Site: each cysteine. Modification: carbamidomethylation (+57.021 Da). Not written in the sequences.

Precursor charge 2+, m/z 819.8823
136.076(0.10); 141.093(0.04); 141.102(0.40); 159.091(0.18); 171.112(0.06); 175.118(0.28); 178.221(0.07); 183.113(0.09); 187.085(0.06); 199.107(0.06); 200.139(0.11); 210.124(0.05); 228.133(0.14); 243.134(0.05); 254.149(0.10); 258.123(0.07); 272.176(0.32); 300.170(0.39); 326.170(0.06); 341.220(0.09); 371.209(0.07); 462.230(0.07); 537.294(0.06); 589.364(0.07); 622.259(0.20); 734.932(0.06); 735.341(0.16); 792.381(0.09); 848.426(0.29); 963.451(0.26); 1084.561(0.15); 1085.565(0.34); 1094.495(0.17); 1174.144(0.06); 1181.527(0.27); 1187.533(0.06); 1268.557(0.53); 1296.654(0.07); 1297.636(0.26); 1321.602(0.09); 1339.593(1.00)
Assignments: 175.12 y1, 462.23 y4, 622.26 y5, 735.34 y6, 848.43 y7, 963.45 y8, 1094.50 y9, 1181.53 y10, 1268.56 y11, 1339.59 y12, 300.17 b2, 371.21 b3, 272.18 a2, 258.12 internal WA, 159.09 immonium W
Interpretation: IWASSMDLLCTADR
Posterior probability: 0.99
Other candidates: n/a
PTMs: only the fixed ones | Formula: C69H111N19O23S2 | Calculated monoisotopic mass: 1637.7542 Da | Share of listed intensity explained: 60% | Cleavages seen: 10 of 13 | Observed mass: 1637.750 Da

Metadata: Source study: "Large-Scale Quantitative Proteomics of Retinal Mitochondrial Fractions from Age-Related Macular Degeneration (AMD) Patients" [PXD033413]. Species of origin: Homo sapiens. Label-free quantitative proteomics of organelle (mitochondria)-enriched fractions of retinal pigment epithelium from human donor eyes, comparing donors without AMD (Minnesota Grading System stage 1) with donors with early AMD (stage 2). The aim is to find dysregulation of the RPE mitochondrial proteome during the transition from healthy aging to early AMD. Sample conditions: material: retinal pigment epithelium, organelle-enriched fraction; clinical group: early AMD (Minnesota Grading System stage 2). Digestion of the proteins employed trypsin. Recorded on Orbitrap Fusion Lumos.